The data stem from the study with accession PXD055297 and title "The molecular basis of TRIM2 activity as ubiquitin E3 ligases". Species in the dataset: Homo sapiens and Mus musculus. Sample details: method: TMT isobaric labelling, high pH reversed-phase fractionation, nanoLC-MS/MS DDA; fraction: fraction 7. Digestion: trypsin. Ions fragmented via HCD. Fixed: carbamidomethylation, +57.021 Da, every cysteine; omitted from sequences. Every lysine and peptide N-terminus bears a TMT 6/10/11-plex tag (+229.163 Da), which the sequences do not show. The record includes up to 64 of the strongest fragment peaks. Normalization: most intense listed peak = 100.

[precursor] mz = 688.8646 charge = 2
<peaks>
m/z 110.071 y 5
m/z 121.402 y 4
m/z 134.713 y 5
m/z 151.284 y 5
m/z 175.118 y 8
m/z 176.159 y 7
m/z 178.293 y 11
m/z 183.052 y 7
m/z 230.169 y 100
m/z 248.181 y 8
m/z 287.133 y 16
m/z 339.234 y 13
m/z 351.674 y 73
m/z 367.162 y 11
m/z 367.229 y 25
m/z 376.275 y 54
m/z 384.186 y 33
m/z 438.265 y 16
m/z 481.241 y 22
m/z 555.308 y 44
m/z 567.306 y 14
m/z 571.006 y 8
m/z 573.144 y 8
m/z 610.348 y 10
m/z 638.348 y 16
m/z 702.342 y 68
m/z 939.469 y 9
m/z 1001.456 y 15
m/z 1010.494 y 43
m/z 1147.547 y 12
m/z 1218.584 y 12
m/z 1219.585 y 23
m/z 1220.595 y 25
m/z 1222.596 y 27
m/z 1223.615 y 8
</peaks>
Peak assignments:
mz,ion
376.28,y(1) +K
939.47,y(5)
1010.49,y(6) +A
367.23,b(1) +H
438.27,b(2) +A
567.31,b(3) +E
1001.46,b(6) +EW(kyn)D
339.23,a(1)
110.07,Imm-H
230.17,intact tag
Rank 1: HAEEW(kyn)DK (good)
Mods: oxidation to kynurenine on W5
Molecular formula: C55[13C]8H95N13[15N]2O19
Mass error: +0.6 ppm
Intensity explained: 38%
Backbone bonds with an ion: 4 of 6
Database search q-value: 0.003
Protein match: Amine oxidase [flavin-containing] A (Maoa, Q64133)
Location: 148-154
Order taken from the database: E4-D6